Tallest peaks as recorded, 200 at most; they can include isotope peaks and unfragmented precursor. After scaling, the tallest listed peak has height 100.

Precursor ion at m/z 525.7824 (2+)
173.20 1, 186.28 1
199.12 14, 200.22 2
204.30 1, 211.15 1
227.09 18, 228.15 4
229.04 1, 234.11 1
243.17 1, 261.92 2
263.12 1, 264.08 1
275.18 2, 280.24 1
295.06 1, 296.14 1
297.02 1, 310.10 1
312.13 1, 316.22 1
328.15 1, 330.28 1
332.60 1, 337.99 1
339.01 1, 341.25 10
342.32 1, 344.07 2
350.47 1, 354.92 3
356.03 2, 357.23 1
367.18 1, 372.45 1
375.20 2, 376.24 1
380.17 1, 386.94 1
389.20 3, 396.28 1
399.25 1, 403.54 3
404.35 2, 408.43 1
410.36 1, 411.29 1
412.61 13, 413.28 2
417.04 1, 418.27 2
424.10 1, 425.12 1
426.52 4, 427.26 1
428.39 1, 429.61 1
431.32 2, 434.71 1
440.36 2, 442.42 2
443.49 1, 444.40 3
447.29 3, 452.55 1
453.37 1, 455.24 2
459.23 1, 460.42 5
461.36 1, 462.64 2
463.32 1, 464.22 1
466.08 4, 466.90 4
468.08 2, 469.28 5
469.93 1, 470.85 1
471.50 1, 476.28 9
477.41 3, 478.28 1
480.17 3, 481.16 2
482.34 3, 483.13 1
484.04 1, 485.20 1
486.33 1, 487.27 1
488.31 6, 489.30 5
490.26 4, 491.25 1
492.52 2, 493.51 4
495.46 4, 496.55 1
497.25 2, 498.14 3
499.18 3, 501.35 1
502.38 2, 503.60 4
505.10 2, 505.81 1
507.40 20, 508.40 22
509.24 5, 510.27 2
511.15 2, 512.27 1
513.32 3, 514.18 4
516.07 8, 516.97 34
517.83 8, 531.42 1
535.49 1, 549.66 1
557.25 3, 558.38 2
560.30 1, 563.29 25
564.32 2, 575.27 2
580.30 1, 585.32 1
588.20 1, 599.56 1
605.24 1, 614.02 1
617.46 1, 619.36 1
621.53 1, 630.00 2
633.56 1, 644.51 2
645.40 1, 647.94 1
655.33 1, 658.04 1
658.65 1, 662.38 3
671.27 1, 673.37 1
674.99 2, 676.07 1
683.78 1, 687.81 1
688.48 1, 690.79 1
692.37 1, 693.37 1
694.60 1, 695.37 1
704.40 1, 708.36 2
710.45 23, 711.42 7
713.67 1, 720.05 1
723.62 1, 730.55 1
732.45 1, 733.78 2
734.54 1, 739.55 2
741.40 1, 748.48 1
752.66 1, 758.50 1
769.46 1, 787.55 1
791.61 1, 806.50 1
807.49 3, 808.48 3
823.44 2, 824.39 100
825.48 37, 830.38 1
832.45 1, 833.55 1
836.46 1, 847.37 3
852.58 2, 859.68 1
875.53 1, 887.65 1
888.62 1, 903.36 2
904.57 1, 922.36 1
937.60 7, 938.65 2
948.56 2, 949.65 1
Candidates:
  ILNFSSNAGK | very high, 99%
Modifications: none
Chemical formula: C46H75N13O15
Calculated monoisotopic mass: 1049.5506 Da
Share of listed intensity explained: 48%
Cleavages seen: 7 of 9
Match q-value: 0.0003
Precursor neutral mass: 1049.550 Da
Assigned peaks: a2 199.12; b2 227.09; y3 275.18; b3 341.25; y4 389.20; y8(2+) 412.61; y5 476.28; y5 isotope 477.41; b4 488.31; parent-H2O(2+) 516.97; b5-H2O 557.25; y6 563.29; y6 isotope 564.32; b5 575.27; b6 662.38; y7 710.45; y7 isotope 711.42; y8 824.39; y8 isotope 825.48; b8 847.37

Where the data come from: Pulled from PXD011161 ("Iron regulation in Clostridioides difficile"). The sample material stems from Clostridioides difficile 050-P50-2011. Proteolysis was carried out with trypsin. For these measurements the instrument was LTQ Orbitrap Elite and fragmentation was done by CID. Fragments were measured at unit resolution, so match them within 0.5 m/z.